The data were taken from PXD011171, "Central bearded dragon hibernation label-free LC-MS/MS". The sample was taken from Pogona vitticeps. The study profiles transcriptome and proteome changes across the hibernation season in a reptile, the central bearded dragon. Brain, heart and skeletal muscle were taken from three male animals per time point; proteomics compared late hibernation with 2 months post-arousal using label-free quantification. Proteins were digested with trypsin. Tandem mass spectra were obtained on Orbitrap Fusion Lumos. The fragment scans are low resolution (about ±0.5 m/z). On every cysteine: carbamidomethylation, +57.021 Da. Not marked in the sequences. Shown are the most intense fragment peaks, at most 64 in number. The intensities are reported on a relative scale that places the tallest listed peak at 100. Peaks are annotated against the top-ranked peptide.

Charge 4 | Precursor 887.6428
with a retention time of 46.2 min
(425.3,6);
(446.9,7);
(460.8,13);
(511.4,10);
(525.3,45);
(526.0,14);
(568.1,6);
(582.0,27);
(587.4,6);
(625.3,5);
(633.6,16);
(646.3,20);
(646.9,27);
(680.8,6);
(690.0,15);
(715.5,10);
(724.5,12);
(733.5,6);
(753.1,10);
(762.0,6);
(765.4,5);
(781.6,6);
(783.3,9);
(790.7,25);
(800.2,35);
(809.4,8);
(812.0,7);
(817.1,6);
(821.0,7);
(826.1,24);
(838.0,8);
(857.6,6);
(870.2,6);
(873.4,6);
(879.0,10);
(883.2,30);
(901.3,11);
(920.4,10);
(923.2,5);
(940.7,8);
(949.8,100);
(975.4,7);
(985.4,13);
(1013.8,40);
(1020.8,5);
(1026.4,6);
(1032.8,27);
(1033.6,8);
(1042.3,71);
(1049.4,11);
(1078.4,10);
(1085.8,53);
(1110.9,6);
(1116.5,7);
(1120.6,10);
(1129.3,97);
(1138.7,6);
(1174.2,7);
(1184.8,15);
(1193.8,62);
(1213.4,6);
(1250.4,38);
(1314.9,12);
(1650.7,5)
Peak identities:
- 587.4: y4
- 800.2: y12++
- 857.6: y13++ +D
- 901.3: y14++ +S
- 985.4: y16++ +AP
- 1042.3: y18++ +GG
- 1129.3: y20++ +SS
- 1193.8: y21++ +E
- 1250.4: y22++ +L
- 1314.9: y23++ +E
- 1032.8: y28+++
- 1078.4: y29+++ +H
- 625.3: b6
- 783.3: b8 +AS
- 920.4: b9 +H
- 460.8: b9++
- 1049.4: b10 +E
- 525.3: b10++
- 582.0: b11++ +L
- 646.3: b12++ +E
- 733.5: b14++ +SS
- 762.0: b15++ +G
- 790.7: b16++ +G
- 1650.7: b17 +A
- 826.1: b17++
- 1213.4: b24++
- 1184.8: y21-H2O++
- 765.4: b8-H2O
- 425.3: a4
- 690.0: b13++ or y10++
- 753.1: y20+++ or b15-H2O++
- 949.8: b27+++ or y15++
- 1013.8: y17++ or y27+++
- 1085.8: y19++ or b22++
- 883.2: precursor-H2O++++
Interpretation: AEDHGDASHELESSGGAPSDYGQKFLCDRQQR
Probability: 0.99
Competing matches: none close
PTMs: only the fixed ones | Chemical formula: C145H219N47O56S | Error: -0.9 ppm | Matched intensity: 78% | Backbone bonds with an ion: 17 of 31 | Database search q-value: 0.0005 | Precursor neutral mass: 3546.542 Da